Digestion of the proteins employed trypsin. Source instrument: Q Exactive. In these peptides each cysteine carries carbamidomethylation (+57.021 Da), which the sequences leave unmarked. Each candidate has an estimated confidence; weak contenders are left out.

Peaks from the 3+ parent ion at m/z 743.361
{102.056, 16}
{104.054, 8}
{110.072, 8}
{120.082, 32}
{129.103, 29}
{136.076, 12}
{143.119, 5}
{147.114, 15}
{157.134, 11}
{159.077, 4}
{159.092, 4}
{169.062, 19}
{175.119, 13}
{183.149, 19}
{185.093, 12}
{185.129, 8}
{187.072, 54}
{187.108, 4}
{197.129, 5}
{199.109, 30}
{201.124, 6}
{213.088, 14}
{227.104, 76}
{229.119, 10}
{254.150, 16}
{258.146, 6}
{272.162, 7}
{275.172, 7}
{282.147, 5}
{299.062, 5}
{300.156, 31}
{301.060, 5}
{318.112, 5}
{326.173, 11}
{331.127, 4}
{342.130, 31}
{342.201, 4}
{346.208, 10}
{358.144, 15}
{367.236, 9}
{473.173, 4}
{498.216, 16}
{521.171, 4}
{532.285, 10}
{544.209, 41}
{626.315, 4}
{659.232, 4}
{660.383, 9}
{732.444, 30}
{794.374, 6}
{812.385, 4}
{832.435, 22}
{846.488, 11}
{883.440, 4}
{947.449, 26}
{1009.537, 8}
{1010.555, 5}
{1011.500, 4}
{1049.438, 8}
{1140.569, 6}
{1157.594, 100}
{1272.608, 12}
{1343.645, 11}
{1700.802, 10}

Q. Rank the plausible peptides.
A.
1. EGLLDPEMADPIDGDKWAQK, 99%

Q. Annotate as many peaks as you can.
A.
102.056 a1
104.054 imm. M
129.103 y1-H2O
147.114 y1
159.077 a2
159.092 imm. W
169.062 b2-H2O
185.093 int(DP-CO)
187.072 b2
199.109 int(PE-CO)
201.124 int(LD-CO)
213.088 int(DP)
227.104 int(PE)
229.119 int(LD)
258.146 y2-NH3
272.162 a3
275.172 y2
282.147 b3-H2O
300.156 b3
318.112 int(MAD)
326.173 int(LDP)
342.130 int(DPE)
342.201 int(LLD)
346.208 y3
358.144 int(PEM)
473.173 int(DPEM)
498.216 int(PIDGD)
532.285 y4
544.209 int(PEMAD)
626.315 int(PIDGDK)
660.383 y5
832.435 y7
947.449 y8
1140.569 y10-NH3
1157.594 y10
1272.608 y11
1343.645 y12
1700.802 y15